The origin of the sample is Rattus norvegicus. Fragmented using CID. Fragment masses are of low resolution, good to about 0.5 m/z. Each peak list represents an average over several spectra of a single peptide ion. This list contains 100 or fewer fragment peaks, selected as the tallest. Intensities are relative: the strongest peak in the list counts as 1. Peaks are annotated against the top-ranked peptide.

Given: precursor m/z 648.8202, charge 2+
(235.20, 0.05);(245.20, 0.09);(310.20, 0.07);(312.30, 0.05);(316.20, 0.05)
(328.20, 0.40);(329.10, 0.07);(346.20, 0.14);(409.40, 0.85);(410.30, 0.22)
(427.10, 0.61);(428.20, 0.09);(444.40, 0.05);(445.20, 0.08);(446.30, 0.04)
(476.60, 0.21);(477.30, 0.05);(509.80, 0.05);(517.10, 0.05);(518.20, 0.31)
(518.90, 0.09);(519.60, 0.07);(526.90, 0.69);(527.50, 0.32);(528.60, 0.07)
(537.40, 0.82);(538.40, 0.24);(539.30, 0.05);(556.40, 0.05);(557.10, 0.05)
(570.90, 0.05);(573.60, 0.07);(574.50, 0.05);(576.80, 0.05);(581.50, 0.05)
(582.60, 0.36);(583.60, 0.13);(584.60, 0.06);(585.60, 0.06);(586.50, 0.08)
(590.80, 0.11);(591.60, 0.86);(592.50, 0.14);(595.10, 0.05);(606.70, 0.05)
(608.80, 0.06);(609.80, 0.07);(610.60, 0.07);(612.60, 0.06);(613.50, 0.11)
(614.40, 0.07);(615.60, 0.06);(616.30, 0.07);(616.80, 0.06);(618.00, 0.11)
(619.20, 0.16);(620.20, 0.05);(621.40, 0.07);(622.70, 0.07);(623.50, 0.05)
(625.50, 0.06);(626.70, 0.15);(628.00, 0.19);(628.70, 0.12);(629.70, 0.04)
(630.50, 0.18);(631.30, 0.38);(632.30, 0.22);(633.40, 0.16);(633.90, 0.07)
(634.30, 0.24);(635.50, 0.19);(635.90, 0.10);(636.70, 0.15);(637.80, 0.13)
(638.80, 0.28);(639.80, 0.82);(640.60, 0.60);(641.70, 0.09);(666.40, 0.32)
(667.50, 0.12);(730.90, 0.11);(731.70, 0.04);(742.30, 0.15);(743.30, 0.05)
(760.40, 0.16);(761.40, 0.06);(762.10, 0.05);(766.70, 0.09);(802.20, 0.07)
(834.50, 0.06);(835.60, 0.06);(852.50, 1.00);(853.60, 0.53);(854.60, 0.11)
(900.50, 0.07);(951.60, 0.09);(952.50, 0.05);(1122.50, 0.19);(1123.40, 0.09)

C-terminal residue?
R (arginine).

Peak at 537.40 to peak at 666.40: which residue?
It works out to 129.00, which fits glutamate (E) (residue mass 129.04).

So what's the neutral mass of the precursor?
First m/z − 1.00728, then × 2: 1295.626 Da.

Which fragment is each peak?
852.50 → y6
591.60 → y9++
409.40 → y3
537.40 → y4
639.80 → precursor-H2O++
526.90 → y8++
427.10 → y6++ or b4-H2O
853.60 → y6 13C
328.20 → b3-H2O
631.30 → b5
666.40 → y5
538.40 → y4 13C
410.30 → y3 13C
1122.50 → b9
760.40 → b6
742.30 → b6-H2O
346.20 → b3
667.50 → y5 13C
951.60 → y7
1123.40 → b9 13C
245.20 → b2
445.20 → b4
761.40 → b6 13C
834.50 → y6-H2O
312.30 → y2
743.30 → b6-H2O 13C
952.50 → y7 13C

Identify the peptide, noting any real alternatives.
DETVWEKPHR (prob. 0.99)

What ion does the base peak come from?
The signal at m/z 852.50 corresponds to y6, namely the last 6 residues (WEKPHR), charge 1+.

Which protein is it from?
Cytochrome P450 2D1 (Cyp2d1, P10633), residues 408 to 417.

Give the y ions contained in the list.
y2, y3, y4, y5, y6, y7, y8 and y9.

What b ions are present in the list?
b2, b3, b4, b5, b6 and b9.